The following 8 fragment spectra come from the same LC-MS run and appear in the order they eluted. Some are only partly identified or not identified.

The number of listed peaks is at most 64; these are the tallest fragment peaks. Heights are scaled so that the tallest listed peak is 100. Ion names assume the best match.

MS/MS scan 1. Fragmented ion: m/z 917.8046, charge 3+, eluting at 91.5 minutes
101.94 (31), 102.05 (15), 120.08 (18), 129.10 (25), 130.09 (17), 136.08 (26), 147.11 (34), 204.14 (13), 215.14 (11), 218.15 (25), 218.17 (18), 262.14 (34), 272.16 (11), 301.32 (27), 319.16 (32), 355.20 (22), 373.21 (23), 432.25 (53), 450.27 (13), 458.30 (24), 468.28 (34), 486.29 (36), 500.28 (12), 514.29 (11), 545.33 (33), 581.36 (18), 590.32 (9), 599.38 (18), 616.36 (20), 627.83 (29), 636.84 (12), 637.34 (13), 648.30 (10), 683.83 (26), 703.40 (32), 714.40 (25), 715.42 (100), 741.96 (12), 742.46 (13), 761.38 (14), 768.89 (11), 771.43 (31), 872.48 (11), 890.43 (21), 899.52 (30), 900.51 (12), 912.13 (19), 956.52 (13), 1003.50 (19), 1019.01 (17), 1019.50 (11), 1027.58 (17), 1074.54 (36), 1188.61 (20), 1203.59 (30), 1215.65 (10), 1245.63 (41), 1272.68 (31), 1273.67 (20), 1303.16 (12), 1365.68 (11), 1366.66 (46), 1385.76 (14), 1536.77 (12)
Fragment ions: 102.05 is E immonium | 120.08 is F immonium | 129.10 is y1-H2O | 130.09 is y1-NH3 | 136.08 is Y immonium | 147.11 is y1 | 262.14 is y2 | 272.16 is TGI internal | 355.20 is AVPS internal | 514.29 is b11^2+ | 545.33 is b5 | 616.36 is b6 | 627.83 is b14-H2O^2+ | 636.84 is b14^2+ | 637.34 is b14^2+ 13C | 648.30 is y5 | 683.83 is y11^2+ | 715.42 is b7 | 761.38 is y6 | 768.89 is y13^2+ | 890.43 is y7 | 899.52 is b9 | 912.13 is precursor-NH3^3+ | 956.52 is b10 | 1003.50 is y8 | 1019.01 is y19^2+ | 1027.58 is b11 | 1074.54 is y9 | 1203.59 is y10 | 1215.65 is b13 | 1245.63 is b24^2+ | 1272.68 is b14 | 1303.16 is b25^2+ | 1366.66 is y11 | 1385.76 is b15 | 1536.77 is y13
Hits:
#1 GLFRAAVPSGASTGIYEALELRDN[Deamidated]DK - highly likely, 90%

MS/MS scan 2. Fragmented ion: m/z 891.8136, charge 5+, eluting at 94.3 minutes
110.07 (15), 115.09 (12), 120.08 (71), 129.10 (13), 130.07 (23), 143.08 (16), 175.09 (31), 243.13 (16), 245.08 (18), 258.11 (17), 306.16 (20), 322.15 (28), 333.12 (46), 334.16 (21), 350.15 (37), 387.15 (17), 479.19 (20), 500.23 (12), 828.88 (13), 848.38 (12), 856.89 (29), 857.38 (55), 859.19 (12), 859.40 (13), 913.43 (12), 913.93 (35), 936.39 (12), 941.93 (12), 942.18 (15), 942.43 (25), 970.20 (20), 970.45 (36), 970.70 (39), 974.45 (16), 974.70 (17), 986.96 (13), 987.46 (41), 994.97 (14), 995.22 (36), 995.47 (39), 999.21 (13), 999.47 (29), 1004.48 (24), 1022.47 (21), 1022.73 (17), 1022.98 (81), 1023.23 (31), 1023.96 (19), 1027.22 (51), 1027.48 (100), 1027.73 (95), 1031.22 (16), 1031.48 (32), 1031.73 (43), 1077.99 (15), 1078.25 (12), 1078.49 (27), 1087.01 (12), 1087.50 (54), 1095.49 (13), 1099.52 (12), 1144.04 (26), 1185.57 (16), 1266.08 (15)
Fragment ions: 110.07 is H immonium | 120.08 is F immonium | 129.10 is y1-H2O | 322.15 is a2 | 350.15 is b2 | 479.19 is b3 | 848.38 is y8-H2O | 1004.48 is y27^3+ | 1099.52 is y30^3+
Hits:
#1 FW[Oxidation]EVISDEHGIDPTGSYHGDSDLQLERINVYYNEAAGNK - about even, 40%
#2 none of these - about even, 60%

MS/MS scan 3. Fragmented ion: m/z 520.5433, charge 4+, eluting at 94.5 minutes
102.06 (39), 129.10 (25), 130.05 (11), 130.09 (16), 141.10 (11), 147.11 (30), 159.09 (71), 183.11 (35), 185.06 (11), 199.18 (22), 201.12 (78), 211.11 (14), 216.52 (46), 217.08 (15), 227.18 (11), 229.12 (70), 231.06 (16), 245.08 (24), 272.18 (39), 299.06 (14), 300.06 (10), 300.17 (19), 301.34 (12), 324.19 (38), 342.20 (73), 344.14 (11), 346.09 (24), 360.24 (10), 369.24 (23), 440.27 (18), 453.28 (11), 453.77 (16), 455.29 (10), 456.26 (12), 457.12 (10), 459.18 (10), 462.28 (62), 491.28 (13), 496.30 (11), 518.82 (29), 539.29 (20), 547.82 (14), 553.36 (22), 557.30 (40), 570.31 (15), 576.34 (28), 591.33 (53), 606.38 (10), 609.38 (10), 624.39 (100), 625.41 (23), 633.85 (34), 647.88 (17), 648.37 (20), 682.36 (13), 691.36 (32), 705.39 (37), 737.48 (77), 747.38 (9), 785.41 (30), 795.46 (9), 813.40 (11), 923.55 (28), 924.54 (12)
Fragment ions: 102.06 is a1 | 129.10 is y1-H2O | 130.09 is y1-NH3 | 147.11 is y1 | 159.09 is W immonium | 342.20 is IDI internal | 456.26 is b4 | 491.28 is y7^2+ | 539.29 is b5-H2O | 547.82 is y8^2+ | 557.30 is b5 | 591.33 is y9^2+ | 633.85 is b11-H2O^2+ | 647.88 is y10^2+ | 705.39 is y11^2+ | 785.41 is b7 | 795.46 is y6
Hits:
#1 ERGITIDISLWK[Trimethyl]FETTK - more likely than not, 80%
#2 none of these - less likely, 20%

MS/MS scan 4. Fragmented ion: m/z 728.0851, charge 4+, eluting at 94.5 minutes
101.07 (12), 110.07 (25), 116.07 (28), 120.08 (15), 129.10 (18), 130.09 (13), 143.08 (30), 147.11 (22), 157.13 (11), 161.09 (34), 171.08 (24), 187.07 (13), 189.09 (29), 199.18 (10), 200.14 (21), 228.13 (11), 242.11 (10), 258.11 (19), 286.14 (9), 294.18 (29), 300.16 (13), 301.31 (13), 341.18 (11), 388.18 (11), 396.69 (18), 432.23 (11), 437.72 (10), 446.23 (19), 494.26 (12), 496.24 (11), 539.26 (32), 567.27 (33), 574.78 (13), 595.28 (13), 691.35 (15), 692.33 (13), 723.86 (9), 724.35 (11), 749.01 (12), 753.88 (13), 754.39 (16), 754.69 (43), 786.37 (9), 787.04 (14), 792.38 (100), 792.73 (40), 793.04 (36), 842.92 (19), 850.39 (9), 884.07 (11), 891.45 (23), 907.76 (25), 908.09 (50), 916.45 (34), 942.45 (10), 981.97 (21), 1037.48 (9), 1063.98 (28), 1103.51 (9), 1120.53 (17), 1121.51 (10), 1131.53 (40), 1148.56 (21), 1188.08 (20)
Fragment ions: 110.07 is H immonium | 120.08 is F immonium | 129.10 is y1-H2O | 130.09 is y1-NH3 | 147.11 is y1 | 161.09 is a2 | 171.08 is b2-H2O | 189.09 is b2 | 228.13 is LGG internal | 242.11 is b3-H2O | 294.18 is y2 | 446.23 is y7^2+ | 494.26 is y4 | 753.88 is y12^2+ | 793.04 is y20^3+ | 884.07 is y23^3+ | 907.76 is y24^3+ | 908.09 is y24^3+ 13C | 942.45 is y15^2+ | 1063.98 is y18^2+ | 1120.53 is y19^2+
Hits:
#1 STAGDTHLGGEDFDNRMVN[Deamidated]HFIAEFK - about even, 50%
#2 STAGDTHLGGEDFDN[Deamidated]RMVNHFIAEFK - less likely, 35%
#3 none of these - less likely, 15%
The doubt is over which residue is modified.
Protein match: Heat shock cognate 71 kDa protein (Hspa8, P63017)

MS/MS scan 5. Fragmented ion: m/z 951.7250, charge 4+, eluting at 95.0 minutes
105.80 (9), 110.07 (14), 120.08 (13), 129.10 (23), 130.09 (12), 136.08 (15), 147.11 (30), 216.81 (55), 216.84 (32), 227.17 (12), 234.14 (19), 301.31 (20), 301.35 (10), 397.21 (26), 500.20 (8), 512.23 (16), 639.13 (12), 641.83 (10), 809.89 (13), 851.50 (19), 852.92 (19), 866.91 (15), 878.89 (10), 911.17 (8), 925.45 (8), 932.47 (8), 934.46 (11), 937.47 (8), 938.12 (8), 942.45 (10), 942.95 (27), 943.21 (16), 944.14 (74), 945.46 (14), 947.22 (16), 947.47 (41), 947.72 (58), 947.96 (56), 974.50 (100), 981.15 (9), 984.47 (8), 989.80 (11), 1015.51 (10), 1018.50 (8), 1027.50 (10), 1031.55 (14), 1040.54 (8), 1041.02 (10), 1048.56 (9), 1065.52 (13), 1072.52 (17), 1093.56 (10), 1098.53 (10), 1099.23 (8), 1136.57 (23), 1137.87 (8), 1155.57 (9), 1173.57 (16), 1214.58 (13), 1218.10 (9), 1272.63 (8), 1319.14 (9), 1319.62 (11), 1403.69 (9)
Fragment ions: 110.07 is H immonium | 120.08 is F immonium | 129.10 is y1-H2O | 130.09 is y1-NH3 | 136.08 is Y immonium | 147.11 is y1 | 227.17 is IL internal | 234.14 is y2 | 397.21 is y3 | 512.23 is y4 | 641.83 is y11^2+ | 809.89 is b13^2+ | 866.91 is b14^2+ | 944.14 is b24^3+ | 947.22 is precursor-H2O^4+ | 947.47 is precursor-NH3^4+ | 947.72 is precursor-NH3^4+ 13C | 947.96 is precursor-NH3^4+ 13C2 | 974.50 is b8 | 989.80 is b25^3+ | 1027.50 is b26^3+ | 1031.55 is y9 | 1093.56 is y19^2+ | 1136.57 is b29^3+
Hits:
#1 LRELFEADPERFN[Deamidated]NFSLNLNTNHGHILVDYSK - more likely than not, 80%
#2 none of these - less likely, 20%

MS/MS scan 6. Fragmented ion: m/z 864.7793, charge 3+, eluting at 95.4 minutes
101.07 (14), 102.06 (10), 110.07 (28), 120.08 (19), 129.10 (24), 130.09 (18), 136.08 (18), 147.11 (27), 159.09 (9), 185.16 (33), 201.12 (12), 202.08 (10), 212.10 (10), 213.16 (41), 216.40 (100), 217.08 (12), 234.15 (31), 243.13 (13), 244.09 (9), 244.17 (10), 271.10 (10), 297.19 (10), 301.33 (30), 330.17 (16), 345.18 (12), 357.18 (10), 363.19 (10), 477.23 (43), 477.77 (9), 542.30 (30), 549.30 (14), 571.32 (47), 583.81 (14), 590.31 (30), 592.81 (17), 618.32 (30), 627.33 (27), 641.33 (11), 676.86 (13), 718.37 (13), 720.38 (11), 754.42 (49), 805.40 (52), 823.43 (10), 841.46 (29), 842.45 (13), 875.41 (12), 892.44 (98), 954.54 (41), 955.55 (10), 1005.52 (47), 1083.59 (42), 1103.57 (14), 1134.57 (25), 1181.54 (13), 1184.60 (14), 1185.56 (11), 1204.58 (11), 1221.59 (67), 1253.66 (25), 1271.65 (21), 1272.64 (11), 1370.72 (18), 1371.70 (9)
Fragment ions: 101.07 is Q immonium | 102.06 is E immonium | 129.10 is y1-H2O | 130.09 is y1-NH3 | 147.11 is y1 | 185.16 is VL-CO internal | 201.12 is LS internal | 213.16 is VL internal | 217.08 is SE internal | 234.15 is y2 | 243.13 is LE internal | 244.09 is QD internal | 330.17 is SLE internal | 345.18 is y3-H2O | 357.18 is LNE internal | 363.19 is y3 | 477.23 is y4 | 477.77 is b9^2+ | 542.30 is b10^2+ | 583.81 is b11-H2O^2+ | 590.31 is y5 | 592.81 is b11^2+ | 627.33 is b12-H2O^2+ | 641.33 is b6 | 676.86 is b13-H2O^2+ | 718.37 is y6 | 720.38 is b14-H2O^2+ | 754.42 is b7 | 805.40 is y7 | 823.43 is b8-H2O | 841.46 is b8 | 875.41 is y8-NH3 | 892.44 is y8 | 954.54 is b9 | 1005.52 is y9 | 1083.59 is b10 | 1103.57 is y20^2+ | 1134.57 is y10 | 1204.58 is y11-NH3 | 1221.59 is y11 | 1253.66 is b12-H2O | 1271.65 is b12 | 1370.72 is b13
Hits:
#1 AAQDRVLSLETSVSELSSQLNESK picked at isotope +1 - almost certain, 99%
Protein match: Early endosome antigen 1 (Eea1, Q8BL66)

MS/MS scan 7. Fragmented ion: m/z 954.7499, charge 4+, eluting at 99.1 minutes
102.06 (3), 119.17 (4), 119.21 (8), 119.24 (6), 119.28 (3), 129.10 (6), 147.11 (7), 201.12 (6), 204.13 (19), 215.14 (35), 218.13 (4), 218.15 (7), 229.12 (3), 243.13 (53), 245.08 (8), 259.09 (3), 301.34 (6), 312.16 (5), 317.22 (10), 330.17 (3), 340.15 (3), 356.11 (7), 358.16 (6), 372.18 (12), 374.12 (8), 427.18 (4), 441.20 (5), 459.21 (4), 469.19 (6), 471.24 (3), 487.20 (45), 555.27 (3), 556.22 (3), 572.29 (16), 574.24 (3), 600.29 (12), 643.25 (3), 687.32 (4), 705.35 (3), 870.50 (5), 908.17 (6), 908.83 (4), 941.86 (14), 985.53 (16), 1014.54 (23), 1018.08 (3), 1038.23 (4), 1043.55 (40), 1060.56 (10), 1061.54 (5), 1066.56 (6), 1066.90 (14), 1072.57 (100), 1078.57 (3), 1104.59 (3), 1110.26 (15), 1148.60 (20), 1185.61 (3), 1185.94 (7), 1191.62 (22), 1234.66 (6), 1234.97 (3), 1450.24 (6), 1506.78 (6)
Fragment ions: 102.06 is E immonium | 129.10 is y1-H2O | 147.11 is y1 | 201.12 is IS internal | 204.13 is y2 | 215.14 is a2 | 229.12 is DI internal | 243.13 is b2 | 245.08 is ED internal | 259.09 is EE internal | 317.22 is y3 | 340.15 is EDI-H2O internal | 356.11 is EED-H2O internal | 358.16 is EDI internal | 372.18 is b3 | 374.12 is EED internal | 459.21 is a4 | 469.19 is b4-H2O | 487.20 is b4 | 572.29 is a5 | 600.29 is b5 | 687.32 is b6 | 908.17 is y27^3+ | 941.86 is y28^3+ | 985.53 is y29^3+ | 1014.54 is y30^3+ | 1018.08 is y20^2+ | 1043.55 is y31^3+ | 1072.57 is y32^3+ | 1110.26 is y33^3+ | 1148.60 is y34^3+ | 1191.62 is y35^3+
Hits:
#1 LEEDISSSMTNSTAASRPPVTLRLVVPASQCGSLIGK picked at isotope +1 - highly likely, 85%
#2 none of these - less likely, 15%
Protein match: Poly(rC)-binding protein 2 (Pcbp2, Q61990)

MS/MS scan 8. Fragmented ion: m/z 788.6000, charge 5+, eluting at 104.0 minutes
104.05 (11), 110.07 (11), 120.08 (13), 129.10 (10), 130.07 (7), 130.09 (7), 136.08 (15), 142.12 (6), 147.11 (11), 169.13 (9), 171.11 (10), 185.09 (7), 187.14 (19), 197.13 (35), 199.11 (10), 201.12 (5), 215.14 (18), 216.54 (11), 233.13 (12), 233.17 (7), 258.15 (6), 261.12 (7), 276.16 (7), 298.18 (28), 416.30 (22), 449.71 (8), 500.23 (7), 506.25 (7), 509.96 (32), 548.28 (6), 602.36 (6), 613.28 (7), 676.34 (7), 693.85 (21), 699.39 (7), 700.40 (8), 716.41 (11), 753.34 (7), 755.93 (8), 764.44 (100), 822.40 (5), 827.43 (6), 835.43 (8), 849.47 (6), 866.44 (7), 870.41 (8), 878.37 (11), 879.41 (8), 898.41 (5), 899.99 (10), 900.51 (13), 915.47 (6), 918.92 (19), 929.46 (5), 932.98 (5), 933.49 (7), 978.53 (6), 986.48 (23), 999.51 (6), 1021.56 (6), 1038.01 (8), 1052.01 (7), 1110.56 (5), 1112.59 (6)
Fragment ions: 104.05 is M immonium | 110.07 is H immonium | 120.08 is F immonium | 129.10 is y1-H2O | 130.09 is y1-NH3 | 136.08 is Y immonium | 147.11 is y1 | 171.11 is TP-CO internal | 187.14 is a2 | 197.13 is b2-H2O | 199.11 is TP internal | 201.12 is VT internal | 215.14 is b2 | 258.15 is VSA internal | 298.18 is b3-H2O | 416.30 is y3 | 509.96 is y13^3+ | 602.36 is y5 | 716.41 is y6 | 755.93 is y13-NH3^2+ | 764.44 is y13^2+ | 932.98 is y16^2+ | 933.49 is y16^2+ 13C | 1038.01 is b20^2+
Hits:
#1 LTTPTYGDLNHLVSATM[Oxidation]SGVTTC[Dioxidation]LRFPGQLNADLRK - less likely, 25%
#2 none of these - more likely than not, 75%

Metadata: Source species: Mus musculus. Sample conditions: strain: C57BL/10J; extract: SDS lysate, MED FASP LysC and trypsin digest. The proteins underwent trypsin digestion. Fragmentation was carried out by HCD, with Q Exactive HF as the instrument.